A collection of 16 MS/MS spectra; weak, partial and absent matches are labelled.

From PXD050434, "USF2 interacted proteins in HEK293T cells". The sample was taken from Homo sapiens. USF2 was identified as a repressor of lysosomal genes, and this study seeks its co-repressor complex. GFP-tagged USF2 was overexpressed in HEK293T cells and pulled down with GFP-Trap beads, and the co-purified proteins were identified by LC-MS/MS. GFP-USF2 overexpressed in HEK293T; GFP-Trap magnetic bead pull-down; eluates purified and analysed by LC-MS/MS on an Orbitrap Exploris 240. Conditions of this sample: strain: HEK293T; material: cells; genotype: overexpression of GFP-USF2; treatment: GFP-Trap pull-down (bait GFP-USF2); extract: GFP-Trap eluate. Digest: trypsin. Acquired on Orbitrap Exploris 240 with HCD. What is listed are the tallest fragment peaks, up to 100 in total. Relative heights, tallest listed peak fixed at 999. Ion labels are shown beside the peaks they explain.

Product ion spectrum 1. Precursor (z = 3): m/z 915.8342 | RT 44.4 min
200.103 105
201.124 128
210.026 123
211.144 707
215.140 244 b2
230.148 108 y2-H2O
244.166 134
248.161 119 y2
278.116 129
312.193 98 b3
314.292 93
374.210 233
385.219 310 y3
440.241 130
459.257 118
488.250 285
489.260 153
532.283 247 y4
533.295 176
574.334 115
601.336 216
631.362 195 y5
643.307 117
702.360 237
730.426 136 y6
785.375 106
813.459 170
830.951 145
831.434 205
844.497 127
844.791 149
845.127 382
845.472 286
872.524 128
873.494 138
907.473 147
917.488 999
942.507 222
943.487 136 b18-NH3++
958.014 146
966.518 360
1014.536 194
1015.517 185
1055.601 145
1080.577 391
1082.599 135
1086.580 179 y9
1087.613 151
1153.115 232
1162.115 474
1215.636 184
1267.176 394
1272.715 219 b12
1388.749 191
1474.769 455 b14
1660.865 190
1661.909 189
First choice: TIPLYNLTGLSVSN(+0.98)GKDQLVVFHTK
Confidence: tentative, 50%
Could also be: TIPLYN(+0.98)LTGLSVSNGKDQLVVFHTK - doubtful, 25%; TIPLYNLTGLSVSNGKDQLVVFHTK picked at isotope +1 - doubtful, 5%

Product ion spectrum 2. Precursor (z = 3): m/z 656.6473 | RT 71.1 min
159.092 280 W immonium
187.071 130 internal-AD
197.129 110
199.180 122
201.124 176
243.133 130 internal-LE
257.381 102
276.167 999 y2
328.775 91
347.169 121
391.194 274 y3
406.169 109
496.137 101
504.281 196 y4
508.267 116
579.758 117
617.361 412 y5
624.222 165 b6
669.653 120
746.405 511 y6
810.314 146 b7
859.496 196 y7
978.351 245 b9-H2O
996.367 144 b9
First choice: DGLNEAWADLLELIDTR with an aluminium ion in place of three protons (+23.958 Da); the site is not settled
Confidence: fairly confident, 90%
Could also be: none found

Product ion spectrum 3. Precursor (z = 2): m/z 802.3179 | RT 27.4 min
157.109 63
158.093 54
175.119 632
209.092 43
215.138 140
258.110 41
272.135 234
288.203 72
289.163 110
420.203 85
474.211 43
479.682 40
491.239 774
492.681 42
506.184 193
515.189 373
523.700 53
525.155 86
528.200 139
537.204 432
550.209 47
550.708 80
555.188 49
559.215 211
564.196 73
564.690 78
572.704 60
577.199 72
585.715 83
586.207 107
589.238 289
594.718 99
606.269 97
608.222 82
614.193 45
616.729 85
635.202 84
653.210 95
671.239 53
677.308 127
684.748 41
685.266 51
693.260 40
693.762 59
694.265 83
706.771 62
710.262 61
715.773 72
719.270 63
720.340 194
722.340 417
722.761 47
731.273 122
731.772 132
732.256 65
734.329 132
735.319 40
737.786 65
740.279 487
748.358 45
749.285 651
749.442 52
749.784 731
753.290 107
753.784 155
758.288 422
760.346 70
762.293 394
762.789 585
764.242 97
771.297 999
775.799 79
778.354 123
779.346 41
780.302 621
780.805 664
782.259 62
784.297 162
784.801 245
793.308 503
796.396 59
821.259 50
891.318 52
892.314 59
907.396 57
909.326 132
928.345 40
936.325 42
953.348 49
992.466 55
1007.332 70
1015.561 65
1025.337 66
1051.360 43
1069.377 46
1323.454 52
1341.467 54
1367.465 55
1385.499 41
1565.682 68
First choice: no peptide assigned

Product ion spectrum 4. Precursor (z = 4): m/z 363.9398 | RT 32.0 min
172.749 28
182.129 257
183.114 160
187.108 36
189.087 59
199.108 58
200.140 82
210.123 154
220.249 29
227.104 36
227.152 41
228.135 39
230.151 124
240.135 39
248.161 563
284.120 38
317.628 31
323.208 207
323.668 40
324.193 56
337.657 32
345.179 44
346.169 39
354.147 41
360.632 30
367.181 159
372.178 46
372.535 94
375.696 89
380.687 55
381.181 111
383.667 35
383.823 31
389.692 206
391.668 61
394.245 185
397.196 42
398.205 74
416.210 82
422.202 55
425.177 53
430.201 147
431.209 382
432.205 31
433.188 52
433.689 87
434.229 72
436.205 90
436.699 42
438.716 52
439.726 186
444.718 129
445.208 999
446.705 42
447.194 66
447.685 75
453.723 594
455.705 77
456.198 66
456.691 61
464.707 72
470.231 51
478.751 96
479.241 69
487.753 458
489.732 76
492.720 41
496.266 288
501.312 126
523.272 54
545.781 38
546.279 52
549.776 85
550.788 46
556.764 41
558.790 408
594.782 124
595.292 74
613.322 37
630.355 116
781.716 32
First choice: none found

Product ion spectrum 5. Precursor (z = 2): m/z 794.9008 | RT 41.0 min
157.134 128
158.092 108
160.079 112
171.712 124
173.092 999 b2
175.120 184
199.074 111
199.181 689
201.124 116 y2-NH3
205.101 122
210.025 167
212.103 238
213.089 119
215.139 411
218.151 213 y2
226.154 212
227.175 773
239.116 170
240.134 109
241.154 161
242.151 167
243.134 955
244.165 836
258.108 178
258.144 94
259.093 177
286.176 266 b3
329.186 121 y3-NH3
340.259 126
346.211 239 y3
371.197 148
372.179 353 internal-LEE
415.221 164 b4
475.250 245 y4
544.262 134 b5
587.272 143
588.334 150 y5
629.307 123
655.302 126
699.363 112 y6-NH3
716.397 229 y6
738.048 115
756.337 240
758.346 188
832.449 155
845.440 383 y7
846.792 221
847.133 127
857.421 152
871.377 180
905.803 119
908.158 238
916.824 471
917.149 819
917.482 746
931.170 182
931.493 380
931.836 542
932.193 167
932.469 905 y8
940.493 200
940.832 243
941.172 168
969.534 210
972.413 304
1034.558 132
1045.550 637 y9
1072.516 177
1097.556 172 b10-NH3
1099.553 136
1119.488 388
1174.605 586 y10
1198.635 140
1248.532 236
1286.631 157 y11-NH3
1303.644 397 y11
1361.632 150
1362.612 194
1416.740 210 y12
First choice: TALEELSEQLEQAK
Confidence: fairly confident, 90%
Could also be: none found

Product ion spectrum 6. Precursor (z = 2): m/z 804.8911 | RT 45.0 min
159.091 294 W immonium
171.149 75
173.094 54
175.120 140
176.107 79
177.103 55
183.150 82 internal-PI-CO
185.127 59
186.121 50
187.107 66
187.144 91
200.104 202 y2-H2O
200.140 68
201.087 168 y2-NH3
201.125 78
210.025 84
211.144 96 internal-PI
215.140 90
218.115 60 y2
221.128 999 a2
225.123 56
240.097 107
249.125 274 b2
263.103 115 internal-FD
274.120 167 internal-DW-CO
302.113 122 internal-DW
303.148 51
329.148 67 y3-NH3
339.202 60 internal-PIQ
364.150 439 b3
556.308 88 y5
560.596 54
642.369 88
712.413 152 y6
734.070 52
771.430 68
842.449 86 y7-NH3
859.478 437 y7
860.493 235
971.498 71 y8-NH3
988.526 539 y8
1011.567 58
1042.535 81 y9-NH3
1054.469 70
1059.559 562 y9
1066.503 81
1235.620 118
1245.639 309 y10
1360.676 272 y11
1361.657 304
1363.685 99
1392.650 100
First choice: TFDWAEFRPIQQA
Confidence: confident, 99%
Could also be: none found

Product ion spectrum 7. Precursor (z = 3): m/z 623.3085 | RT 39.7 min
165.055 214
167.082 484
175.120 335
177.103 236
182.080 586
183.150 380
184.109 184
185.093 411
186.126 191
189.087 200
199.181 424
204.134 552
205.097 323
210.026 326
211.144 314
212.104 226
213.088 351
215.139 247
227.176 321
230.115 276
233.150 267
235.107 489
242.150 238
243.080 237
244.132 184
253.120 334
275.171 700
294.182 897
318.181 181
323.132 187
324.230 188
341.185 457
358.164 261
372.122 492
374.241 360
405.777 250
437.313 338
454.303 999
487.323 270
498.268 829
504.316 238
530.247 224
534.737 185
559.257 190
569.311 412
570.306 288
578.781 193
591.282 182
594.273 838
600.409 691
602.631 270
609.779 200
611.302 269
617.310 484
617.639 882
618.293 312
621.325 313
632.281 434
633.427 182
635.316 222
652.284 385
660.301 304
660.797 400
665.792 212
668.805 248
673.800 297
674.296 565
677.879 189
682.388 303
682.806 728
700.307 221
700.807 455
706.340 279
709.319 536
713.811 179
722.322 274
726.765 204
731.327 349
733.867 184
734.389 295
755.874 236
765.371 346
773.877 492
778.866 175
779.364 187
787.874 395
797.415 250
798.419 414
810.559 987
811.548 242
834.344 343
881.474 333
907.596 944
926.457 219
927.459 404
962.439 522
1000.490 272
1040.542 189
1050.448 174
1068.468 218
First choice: no confident match

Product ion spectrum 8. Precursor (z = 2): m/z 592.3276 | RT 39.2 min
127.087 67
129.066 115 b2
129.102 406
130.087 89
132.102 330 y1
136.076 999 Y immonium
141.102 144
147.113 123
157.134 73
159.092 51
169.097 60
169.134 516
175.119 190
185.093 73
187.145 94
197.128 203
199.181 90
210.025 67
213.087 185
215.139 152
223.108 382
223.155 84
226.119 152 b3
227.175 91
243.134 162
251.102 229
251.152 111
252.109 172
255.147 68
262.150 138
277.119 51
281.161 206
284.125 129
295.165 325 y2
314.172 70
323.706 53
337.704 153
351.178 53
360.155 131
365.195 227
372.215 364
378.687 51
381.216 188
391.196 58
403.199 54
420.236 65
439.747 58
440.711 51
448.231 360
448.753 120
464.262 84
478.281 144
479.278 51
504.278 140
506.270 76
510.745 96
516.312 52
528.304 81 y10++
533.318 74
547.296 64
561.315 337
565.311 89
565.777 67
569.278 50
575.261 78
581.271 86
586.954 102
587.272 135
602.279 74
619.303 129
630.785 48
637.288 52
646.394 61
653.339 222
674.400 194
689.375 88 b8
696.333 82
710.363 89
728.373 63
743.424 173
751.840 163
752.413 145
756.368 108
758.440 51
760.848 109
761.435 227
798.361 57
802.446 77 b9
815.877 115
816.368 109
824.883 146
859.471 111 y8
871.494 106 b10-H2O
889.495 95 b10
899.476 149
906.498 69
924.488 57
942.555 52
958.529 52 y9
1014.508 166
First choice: GAPVGGHILSYL
Confidence: leaning, 80%
Could also be: none found

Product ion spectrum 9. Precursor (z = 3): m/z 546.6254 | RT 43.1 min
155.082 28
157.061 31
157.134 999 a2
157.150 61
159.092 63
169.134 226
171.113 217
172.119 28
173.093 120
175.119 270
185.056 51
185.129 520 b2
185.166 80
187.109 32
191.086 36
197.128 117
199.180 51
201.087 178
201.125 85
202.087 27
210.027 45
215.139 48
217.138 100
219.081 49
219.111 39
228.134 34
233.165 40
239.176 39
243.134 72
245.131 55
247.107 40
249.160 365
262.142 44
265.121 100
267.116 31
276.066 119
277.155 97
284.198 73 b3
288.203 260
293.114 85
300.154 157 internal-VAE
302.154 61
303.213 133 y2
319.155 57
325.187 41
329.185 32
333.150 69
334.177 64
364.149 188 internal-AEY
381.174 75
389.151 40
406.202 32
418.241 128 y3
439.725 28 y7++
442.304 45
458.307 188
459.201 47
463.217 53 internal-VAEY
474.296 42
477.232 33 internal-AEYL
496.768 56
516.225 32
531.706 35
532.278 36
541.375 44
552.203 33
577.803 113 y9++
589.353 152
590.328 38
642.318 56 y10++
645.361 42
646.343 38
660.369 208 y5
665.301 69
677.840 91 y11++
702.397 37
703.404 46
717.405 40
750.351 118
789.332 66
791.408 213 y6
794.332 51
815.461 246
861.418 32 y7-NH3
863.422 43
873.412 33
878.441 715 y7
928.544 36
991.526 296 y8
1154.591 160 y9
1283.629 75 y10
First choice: ALVAEYLSMLEDRK
Confidence: confident, 99%
Could also be: none found

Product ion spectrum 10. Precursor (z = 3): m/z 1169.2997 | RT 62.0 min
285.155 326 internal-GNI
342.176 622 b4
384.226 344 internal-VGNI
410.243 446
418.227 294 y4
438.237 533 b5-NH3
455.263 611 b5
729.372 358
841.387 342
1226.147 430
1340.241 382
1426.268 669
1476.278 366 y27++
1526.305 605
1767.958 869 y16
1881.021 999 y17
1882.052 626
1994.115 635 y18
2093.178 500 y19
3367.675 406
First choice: AVGNIVTGDDIQTQVILNC(+57.02)SALQSLLHLLSSPK picked at isotope +1
Confidence: leaning, 70%
Could also be: AVGNIVTGDDIQ(+0.98)TQVILNC(+57.02)SALQSLLHLLSSPK - doubtful, 10%; AVGNIVTGDDIQTQ(+0.98)VILNC(+57.02)SALQSLLHLLSSPK - doubtful, 5%

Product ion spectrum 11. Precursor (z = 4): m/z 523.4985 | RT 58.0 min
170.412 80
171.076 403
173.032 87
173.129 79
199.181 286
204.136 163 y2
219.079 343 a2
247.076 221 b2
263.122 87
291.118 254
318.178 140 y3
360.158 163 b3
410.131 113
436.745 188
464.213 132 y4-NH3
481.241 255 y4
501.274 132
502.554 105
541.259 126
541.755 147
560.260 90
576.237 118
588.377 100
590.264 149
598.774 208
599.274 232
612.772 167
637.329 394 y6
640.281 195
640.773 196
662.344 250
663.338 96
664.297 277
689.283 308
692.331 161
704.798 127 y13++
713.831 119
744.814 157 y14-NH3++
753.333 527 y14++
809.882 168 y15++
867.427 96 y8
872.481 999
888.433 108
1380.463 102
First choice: DMIILPEMVGSMVGVYNGK + a potassium ion in place of a proton (+37.956 Da) (site open)
Confidence: fairly confident, 90%
Could also be: none found

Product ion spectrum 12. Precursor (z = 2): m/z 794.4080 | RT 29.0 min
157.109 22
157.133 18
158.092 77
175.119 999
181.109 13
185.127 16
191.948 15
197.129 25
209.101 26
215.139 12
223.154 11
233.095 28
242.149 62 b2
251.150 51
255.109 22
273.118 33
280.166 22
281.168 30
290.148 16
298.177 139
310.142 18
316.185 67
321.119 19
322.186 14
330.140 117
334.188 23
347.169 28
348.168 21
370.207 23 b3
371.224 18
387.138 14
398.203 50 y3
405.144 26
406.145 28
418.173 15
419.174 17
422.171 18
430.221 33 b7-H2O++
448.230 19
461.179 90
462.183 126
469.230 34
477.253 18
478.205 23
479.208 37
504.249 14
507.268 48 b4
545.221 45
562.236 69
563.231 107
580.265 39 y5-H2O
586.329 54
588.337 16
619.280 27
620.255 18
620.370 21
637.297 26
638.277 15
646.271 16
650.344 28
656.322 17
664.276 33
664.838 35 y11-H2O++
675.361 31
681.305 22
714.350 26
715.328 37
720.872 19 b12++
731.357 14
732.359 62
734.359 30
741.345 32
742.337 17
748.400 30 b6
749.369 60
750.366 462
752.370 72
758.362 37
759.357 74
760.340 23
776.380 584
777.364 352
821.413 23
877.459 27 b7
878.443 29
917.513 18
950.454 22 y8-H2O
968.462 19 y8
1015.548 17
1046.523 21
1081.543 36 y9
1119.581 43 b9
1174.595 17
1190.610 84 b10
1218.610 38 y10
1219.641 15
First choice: LQQHIQELEAHLE
Confidence: fairly confident, 85%
Could also be: none found

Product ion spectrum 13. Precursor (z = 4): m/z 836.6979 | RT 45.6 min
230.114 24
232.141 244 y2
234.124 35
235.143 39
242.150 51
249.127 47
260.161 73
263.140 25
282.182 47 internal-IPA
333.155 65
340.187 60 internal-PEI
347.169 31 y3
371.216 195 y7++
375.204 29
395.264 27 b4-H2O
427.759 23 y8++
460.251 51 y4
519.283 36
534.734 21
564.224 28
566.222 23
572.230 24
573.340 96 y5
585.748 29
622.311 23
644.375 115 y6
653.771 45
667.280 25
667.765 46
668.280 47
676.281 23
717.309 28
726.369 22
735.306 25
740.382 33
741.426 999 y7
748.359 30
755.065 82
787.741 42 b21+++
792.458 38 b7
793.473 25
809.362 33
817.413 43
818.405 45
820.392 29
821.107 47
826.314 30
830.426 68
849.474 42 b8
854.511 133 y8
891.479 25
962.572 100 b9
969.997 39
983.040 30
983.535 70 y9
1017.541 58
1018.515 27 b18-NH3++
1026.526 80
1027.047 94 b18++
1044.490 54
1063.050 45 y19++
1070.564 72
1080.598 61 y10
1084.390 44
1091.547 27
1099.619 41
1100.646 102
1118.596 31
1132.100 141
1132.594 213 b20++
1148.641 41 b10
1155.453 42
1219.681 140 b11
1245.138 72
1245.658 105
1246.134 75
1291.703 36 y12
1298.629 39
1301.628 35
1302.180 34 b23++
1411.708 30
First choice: VLLSLEHGLWAPN(+0.98)LHFHSPNPEIPALLDGR
Confidence: leaning, 80%
Could also be: VLLSLEHGLWAPNLHFHSPNPEIPALLDGR picked at isotope +1 - doubtful, 5%
A deamidated peptide is hard to tell from a heavier isotope of the unmodified one.

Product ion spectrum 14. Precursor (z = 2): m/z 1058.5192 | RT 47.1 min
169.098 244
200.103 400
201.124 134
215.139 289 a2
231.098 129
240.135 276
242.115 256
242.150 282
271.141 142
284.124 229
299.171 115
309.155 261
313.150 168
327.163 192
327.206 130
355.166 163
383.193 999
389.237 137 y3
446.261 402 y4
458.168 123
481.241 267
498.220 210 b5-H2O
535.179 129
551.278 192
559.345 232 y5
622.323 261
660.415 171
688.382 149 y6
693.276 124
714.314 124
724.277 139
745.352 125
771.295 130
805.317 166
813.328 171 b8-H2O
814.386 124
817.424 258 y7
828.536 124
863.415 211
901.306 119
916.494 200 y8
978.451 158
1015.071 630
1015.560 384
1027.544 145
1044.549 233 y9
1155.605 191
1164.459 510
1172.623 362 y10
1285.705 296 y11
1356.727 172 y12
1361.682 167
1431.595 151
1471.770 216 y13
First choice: EIGDTEDALQQVEEIGLEK
Confidence: confident, 99%
Could also be: none found

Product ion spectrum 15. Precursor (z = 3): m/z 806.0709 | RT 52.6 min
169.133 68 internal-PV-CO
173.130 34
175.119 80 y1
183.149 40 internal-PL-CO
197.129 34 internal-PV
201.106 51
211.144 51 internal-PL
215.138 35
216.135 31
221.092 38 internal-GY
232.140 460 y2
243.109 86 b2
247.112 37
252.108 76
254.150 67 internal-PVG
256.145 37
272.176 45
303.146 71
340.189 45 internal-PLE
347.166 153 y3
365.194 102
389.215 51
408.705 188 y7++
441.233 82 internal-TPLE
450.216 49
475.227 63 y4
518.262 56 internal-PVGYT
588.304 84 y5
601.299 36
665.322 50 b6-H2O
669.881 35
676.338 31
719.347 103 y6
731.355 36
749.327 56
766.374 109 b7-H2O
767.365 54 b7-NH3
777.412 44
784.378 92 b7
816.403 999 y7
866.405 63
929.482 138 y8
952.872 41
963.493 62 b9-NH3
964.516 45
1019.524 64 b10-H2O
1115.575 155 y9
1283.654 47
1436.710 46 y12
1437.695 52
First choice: QNTPLETPVGYTWIPMLQN(+0.98)GR
Confidence: confident, 99%
Could also be: none found

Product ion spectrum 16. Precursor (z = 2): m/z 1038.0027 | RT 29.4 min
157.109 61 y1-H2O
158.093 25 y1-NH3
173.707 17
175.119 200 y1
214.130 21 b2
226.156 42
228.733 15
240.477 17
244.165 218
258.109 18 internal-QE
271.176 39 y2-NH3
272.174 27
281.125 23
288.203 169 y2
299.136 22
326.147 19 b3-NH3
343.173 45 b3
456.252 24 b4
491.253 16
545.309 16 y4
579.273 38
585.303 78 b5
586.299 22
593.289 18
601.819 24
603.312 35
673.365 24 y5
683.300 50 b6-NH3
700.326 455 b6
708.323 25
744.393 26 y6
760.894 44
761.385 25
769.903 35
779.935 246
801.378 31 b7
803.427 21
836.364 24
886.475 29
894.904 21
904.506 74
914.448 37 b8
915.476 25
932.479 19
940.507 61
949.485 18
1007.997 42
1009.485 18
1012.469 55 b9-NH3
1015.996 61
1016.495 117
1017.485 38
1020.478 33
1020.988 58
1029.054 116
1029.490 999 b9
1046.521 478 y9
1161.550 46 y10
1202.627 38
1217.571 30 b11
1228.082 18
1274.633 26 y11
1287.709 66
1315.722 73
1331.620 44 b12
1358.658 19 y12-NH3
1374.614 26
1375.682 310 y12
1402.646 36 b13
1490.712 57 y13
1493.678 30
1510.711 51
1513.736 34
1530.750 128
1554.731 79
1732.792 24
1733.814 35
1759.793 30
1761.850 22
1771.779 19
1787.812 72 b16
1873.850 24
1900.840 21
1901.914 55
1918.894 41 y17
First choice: RGELEDTLDSTNAQQELR
Confidence: confident, 99%
Could also be: none found